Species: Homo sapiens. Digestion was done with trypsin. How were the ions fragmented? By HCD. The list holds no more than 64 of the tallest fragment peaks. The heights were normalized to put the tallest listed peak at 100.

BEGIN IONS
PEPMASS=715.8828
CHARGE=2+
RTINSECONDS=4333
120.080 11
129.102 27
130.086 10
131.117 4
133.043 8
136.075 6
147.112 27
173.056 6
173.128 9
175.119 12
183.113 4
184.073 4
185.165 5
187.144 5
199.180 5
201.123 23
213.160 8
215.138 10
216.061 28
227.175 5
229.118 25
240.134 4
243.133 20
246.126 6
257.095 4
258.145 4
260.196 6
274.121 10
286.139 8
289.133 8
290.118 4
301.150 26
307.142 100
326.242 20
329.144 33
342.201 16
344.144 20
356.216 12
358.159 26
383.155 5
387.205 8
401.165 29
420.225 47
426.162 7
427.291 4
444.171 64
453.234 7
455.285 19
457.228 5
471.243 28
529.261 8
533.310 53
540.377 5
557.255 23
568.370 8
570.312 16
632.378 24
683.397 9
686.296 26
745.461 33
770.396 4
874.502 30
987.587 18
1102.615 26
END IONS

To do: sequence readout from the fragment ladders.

For precursor m/z 715.8828 and charge 2+: neutral mass 1429.751 Da.

y ladder as read from the C-terminus, with water plus a proton (19.018) as the base:
y1 147.112: +128.094 = K
y2 307.142: +160.030 = C(+57.02)
y3 420.225: +113.083 = L/I
y4 533.310: +113.085 = L/I
y5 632.378: +99.068 = V
y6 745.461: +113.083 = L/I
y7 874.502: +129.041 = E
y8 987.587: +113.085 = L/I
y9 1102.615: +115.028 = D
Last y ion to MH+: 328.14 = a gap that this step does not resolve

b series (read from the N-terminus; start 1.007, a proton):
b(n) 216.061: +215.054 = a gap that this step does not resolve
b(n) 329.144: +113.083 = L/I
b(n) 444.171: +115.027 = D
b(n) 557.255: +113.084 = L/I
b(n) 686.296: +129.041 = E

Result: <gap 215.054>LDLELVLLC[Carbamidomethyl]K, incomplete where a mass is shown. I and L are not distinguished.

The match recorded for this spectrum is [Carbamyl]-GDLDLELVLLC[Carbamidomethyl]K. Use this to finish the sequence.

[Carbamyl]-GD accounts for the 215.054 gap (calc. 215.054).
Total: 1429.749 Da calculated, 1429.751 Da from the precursor.

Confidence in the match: confident, 99%
Peak assignments: 129.102 -> y1-H2O | 130.086 -> y1-NH3 | 133.043 -> Imm-C(cam) | 147.112 -> y1 | 185.165 -> internal LV-CO | 199.180 -> internal LL-CO | 201.123 -> internal DL-CO | 213.160 -> internal LV | 215.138 -> internal LE-CO | 216.061 -> b2 | 227.175 -> internal LL | 229.118 -> internal DL | 243.133 -> internal LE | 246.126 -> internal LC[Carbamidomethyl]-CO | 274.121 -> internal LC[Carbamidomethyl] | 289.133 -> y2-H2O | 290.118 -> y2-NH3 | 301.150 -> a3 | 307.142 -> y2 | 326.242 -> internal LVL | 329.144 -> b3 | 342.201 -> internal LDL | 344.144 -> internal DLD | 356.216 -> internal LEL | 358.159 -> internal DLE | 387.205 -> internal LLC[Carbamidomethyl] | 420.225 -> y3 | 426.162 -> b4-H2O | 444.171 -> b4 | 455.285 -> internal LELV | 457.228 -> internal DLDL | 471.243 -> internal LDLE | 529.261 -> a5 | 533.310 -> y4 | 557.255 -> b5 | 632.378 -> y5 | 686.296 -> b6 | 745.461 -> y6 | 874.502 -> y7 | 987.587 -> y8 | 1102.615 -> y9